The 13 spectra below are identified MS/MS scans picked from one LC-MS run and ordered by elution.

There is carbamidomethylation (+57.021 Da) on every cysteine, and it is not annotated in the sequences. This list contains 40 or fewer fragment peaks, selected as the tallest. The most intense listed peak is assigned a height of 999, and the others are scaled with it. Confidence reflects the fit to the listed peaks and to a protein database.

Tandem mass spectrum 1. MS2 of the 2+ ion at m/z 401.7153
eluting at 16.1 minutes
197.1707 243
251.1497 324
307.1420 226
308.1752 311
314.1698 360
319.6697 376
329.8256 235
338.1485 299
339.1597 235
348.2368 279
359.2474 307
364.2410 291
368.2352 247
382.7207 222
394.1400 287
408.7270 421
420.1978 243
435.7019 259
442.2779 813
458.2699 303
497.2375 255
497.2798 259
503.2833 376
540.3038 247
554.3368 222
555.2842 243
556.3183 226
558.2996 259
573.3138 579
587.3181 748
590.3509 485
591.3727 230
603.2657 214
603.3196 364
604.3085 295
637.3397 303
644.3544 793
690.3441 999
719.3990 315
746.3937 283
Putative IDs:
1. TGAMGPIR	fairly high, 90%
Mods: none | Precursor error: -0.8 ppm | Measured neutral mass: 801.416 Da | Order taken from the database: T1-G2, G5-R8
Fragment ions: y6-NH3²⁺ 314.1698, y3-NH3 368.2352, y4 442.2779, y5 573.3138, y6 644.3544

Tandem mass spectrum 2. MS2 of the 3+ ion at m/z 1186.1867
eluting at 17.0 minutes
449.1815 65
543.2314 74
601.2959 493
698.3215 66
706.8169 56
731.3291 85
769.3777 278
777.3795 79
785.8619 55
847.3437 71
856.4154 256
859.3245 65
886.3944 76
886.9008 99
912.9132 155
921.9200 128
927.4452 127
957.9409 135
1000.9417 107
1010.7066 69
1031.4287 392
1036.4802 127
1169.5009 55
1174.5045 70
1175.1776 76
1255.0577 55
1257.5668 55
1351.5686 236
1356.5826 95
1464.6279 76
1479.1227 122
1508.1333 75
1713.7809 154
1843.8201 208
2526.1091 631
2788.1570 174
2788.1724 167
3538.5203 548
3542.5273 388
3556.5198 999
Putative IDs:
1. SDAPATSTDGQPQDNASAAGGSSAGGQDQASPAPAEER	fairly high, 90%
Mods: none | Precursor error: +4.6 ppm | Measured neutral mass: 3555.538 Da | Order taken from the database: S1-T6, S7-T8, D9-Q11, P12-N15, S17-A18, G20-S22, S23-A24, G25-Q29, P32-A33, P34-R38
Fragment ions: b6 543.2314, y5 601.2959, y14-NH3²⁺ 698.3215, y14²⁺ 706.8169, b8 731.3291, y7 769.3777, y16²⁺ 785.8619, y8 856.4154, y19²⁺ 886.3944, y19²⁺ M+1 886.9008, y20-H2O²⁺ 912.9132, y20²⁺ 921.9200, y9 927.4452, y22²⁺ 1000.9417, b11 1031.4287, y23²⁺ 1036.4802, y27-NH3²⁺ 1255.0577, y27 2526.1091, b31 2788.1570, prec 3556.5198

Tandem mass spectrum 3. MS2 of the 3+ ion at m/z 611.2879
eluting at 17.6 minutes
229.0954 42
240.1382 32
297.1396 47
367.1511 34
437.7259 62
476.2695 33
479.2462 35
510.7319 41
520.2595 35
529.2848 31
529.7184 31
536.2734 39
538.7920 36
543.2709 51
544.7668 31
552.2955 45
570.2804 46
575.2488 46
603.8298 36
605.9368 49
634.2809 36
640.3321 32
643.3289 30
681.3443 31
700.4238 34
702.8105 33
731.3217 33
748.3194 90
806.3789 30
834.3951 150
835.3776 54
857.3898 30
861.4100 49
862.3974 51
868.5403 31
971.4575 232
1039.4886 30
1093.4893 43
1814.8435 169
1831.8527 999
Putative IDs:
1. RAAMFAGEHINNTEDR	fairly high, 90%
Mods: none | Precursor error: -0.7 ppm | Measured neutral mass: 1830.842 Da | Order taken from the database: R1-E8, N12-R16
Fragment ions: y5 634.2809, y6 748.3194, b8 834.3951, y7 861.4100, b9 971.4575, prec 1831.8527

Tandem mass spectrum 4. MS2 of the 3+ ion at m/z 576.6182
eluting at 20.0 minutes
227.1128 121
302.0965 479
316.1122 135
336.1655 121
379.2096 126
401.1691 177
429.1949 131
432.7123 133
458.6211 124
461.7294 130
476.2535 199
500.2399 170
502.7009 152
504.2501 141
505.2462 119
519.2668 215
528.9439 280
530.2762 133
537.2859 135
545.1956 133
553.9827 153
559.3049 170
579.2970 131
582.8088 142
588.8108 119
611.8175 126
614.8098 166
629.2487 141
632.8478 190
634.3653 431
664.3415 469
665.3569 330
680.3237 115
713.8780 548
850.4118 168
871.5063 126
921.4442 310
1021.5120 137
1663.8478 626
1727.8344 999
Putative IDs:
1. GDEVVAHVAEVM(ox)KGDR	fairly high, 90%
Mods: oxidation on M12 | Precursor error: +1.1 ppm | Measured neutral mass: 1726.833 Da | Order taken from the database: G1-D2, H7-V8, V11-R16
Fragment ions: b3 302.0965, int(AHVA) 379.2096, b4 401.1691, y13³⁺ 476.2535, b5 500.2399, b10²⁺ 504.2501, y14³⁺ 519.2668, y10²⁺ 579.2970, y11-CH4SO²⁺ 582.8088, y11²⁺ 614.8098, y12²⁺ 664.3415, y13²⁺ 713.8780, y7 850.4118, y8 921.4442, prec 1727.8344

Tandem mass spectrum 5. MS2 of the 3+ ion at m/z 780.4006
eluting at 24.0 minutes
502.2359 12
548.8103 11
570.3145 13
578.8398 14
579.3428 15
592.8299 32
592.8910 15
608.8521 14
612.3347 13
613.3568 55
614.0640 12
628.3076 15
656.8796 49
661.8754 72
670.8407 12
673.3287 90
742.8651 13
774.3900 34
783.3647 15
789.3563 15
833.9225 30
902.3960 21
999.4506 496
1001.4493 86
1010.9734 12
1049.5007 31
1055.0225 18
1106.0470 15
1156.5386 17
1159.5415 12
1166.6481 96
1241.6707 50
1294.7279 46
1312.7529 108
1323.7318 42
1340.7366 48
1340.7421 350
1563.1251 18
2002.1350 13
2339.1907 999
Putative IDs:
1. KLEELKDGATVGVPNDPTNEGR	fairly high, 90%
Mods: none | Precursor error: +1.5 ppm | Measured neutral mass: 2338.180 Da | Order taken from the database: E3-L5, K6-V11, N15-D16, P17-R22
Fragment ions: b11²⁺ 592.8299, b12-H2O²⁺ 612.3347, b5 613.3568, b13-H2O²⁺ 661.8754, y6 673.3287, prec-H2O³⁺ 774.3900, y8 902.3960, y9 999.4506, y20²⁺ 1049.5007, y21²⁺ 1106.0470, b11-H2O 1166.6481, b12 1241.6707, a13 1312.7529, b13-NH3 1323.7318, b13 1340.7421, prec 2339.1907

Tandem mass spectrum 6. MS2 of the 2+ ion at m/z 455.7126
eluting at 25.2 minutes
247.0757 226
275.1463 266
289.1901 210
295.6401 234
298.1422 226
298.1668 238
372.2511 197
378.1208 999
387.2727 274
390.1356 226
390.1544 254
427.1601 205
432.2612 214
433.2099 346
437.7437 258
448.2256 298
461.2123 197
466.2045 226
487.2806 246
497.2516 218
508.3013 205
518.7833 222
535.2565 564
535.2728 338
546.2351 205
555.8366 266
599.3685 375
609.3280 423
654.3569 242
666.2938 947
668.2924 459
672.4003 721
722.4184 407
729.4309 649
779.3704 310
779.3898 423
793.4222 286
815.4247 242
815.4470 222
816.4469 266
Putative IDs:
1. MIMDMAAK	high, 98%
Mods: none | Precursor error: -1.7 ppm | Measured neutral mass: 909.411 Da | Order taken from the database: D4-M5, A6-K8
Fragment ions: y3 289.1901, y5 535.2565, y6 666.2938, y7 779.3704

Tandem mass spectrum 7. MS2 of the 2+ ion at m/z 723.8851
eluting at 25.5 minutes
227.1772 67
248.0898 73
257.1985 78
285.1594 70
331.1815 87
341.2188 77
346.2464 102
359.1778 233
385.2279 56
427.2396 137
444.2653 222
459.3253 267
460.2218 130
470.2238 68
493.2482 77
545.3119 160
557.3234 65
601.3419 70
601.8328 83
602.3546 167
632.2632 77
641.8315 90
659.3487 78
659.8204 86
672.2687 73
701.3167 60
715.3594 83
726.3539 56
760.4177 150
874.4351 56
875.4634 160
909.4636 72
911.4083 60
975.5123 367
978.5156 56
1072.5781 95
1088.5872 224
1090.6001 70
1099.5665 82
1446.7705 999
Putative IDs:
1. GGMILTNDADIAKK	fairly high, 90%
Mods: none | Precursor error: +0.6 ppm | Measured neutral mass: 1445.756 Da | Order taken from the database: G1-M3, T6-N7, D8-D10, A12-K14
Fragment ions: y2-H2O 257.1985, a4 331.1815, y3 346.2464, b4 359.1778, y4 459.3253, y5-NH3 557.3234, y11²⁺ 601.3419, b13-H2O²⁺ 641.8315, prec-NH3²⁺ 715.3594, y7 760.4177, y9 975.5123, y10 1088.5872

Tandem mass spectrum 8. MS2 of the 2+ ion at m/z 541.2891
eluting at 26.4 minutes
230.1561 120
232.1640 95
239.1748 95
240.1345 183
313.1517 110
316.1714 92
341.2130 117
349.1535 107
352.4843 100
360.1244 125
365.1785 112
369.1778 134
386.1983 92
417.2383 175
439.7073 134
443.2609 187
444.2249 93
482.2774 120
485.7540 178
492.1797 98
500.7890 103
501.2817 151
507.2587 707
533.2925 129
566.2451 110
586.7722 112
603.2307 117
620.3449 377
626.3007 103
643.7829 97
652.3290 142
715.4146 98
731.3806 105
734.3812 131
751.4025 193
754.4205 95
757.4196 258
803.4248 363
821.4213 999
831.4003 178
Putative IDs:
1. LFSNIAAAM(ox)K	high, 99%
Mods: oxidation on M9 | Precursor error: -0.1 ppm | Measured neutral mass: 1080.564 Da | Order taken from the database: L1-F2, A8-K10
Fragment ions: y3 365.1785, y5-CH4SO 443.2609, b4-H2O 444.2249, y5 507.2587, y6 620.3449, y7 734.3812, y8-CH4SO 757.4196, y8 821.4213

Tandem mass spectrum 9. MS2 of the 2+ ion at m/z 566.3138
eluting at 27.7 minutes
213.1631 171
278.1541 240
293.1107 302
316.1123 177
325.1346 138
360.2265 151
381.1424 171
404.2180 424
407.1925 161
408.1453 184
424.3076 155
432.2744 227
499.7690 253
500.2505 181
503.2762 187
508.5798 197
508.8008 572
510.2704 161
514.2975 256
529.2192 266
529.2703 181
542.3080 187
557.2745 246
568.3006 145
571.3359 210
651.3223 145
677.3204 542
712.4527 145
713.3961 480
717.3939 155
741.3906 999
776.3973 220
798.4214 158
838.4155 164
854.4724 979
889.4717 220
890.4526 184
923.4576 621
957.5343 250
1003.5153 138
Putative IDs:
1. DVRDAAILMK	fairly high, 90%
Mods: none | Precursor error: +1.1 ppm | Measured neutral mass: 1130.613 Da | Order taken from the database: V2-A5, A6-I7, M9-K10
Fragment ions: y2 278.1541, y9²⁺ 508.8008, a5 529.2703, b5 557.2745, a7 713.3961, b7 741.3906, b8 854.4724

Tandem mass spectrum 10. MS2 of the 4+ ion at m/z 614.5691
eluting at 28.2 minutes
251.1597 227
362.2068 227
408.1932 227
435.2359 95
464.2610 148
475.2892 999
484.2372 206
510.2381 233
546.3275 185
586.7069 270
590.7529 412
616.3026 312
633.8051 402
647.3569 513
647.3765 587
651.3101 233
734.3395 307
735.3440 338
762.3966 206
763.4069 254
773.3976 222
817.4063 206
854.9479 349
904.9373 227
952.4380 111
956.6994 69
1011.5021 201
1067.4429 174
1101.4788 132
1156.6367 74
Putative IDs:
1. AVVGGHKGDTNTESNLIDTAITNK	fairly high, 90%
Mods: none | Precursor error: +5.0 ppm | Measured neutral mass: 2454.247 Da | Order taken from the database: A1-E13, S14-N15, T22-K24
Fragment ions: y3 362.2068, y4 475.2892, y5 546.3275, b13²⁺ 633.8051, y6 647.3765, b15²⁺ 734.3395, y7 762.3966, b18²⁺ 904.9373

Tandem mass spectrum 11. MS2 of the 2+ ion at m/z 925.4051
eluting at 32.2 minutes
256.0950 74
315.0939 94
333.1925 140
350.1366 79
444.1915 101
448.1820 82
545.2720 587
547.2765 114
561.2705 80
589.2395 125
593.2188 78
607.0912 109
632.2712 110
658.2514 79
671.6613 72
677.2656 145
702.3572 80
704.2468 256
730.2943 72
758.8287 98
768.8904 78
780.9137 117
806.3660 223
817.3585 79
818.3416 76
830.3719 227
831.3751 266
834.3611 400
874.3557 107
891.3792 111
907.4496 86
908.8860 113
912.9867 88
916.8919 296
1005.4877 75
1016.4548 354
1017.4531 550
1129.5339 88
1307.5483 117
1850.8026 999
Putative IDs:
1. ASDFADNLGEGNNPDWK	fairly high, 90%
Mods: none | Precursor error: +2.3 ppm | Measured neutral mass: 1848.796 Da | Order taken from the database: A1-N7, G11-N13, P14-D15, W16-K17
Fragment ions: b3-H2O 256.0950, y2 333.1925, int(SDF) 350.1366, int(FADN) 448.1820, y4 545.2720, b7-NH3 704.2468, a8 806.3660, y7 830.3719, b8 834.3611, b9-NH3 874.3557, b9 891.3792, prec-NH3²⁺ 916.8919, y9 1016.4548, y10 1129.5339

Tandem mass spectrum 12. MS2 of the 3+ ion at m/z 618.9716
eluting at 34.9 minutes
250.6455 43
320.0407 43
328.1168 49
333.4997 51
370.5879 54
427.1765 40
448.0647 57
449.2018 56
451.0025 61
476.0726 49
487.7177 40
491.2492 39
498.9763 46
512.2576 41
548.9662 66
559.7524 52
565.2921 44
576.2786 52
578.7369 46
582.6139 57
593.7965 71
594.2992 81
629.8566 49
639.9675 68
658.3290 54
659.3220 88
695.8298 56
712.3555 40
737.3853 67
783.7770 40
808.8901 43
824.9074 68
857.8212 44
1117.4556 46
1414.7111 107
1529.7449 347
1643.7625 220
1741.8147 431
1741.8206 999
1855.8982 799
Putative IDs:
1. LPDDVEFDRPGNPLDR	fairly high, 90%
Mods: none | Precursor error: +1.2 ppm | Measured neutral mass: 1853.893 Da | Order taken from the database: P2-D3, F7-N12, P13-R16
Fragment ions: y4²⁺ 250.6455, int(PDD) 328.1168, y10²⁺ 593.7965, y10²⁺ M+1 594.2992, y11²⁺ 658.3290, y12 1414.7111, y13 1529.7449, y15 1741.8147

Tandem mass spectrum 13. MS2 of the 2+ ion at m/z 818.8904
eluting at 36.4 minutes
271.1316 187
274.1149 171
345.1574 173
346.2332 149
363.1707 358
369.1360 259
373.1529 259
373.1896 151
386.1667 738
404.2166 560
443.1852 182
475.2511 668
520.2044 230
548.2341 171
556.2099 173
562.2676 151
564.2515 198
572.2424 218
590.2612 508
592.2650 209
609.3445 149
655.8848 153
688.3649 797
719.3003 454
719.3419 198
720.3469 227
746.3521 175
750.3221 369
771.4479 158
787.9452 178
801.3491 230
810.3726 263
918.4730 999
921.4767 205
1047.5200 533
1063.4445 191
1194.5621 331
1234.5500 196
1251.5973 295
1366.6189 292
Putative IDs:
1. AQADGFEVMNVADAAK	high, 99%
Mods: none | Precursor error: +6.1 ppm | Measured neutral mass: 1635.766 Da | Order taken from the database: A1-Q2, V8-M9, D13-K16
Fragment ions: int(VMN) 345.1574, b4-NH3 369.1360, b4 386.1667, y4 404.2166, b5 443.1852, y5 475.2511, b6-H2O 572.2424, b6 590.2612, y7 688.3649, b7 719.3003, y14²⁺ 719.3419, b8-NH3 801.3491, prec-NH3²⁺ 810.3726, y9 918.4730, y10 1047.5200, b10 1063.4445, y11 1194.5621, y12 1251.5973, y13 1366.6189

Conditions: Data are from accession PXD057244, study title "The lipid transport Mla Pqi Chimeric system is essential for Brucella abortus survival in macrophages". Sample source (organism): Brucella abortus. The sample: material: cell lysate; extract: Strep-tag affinity pull-down of MpcA (MagStrep XT beads). Digested with trypsin. Mass spectrometer used: timsTOF Pro.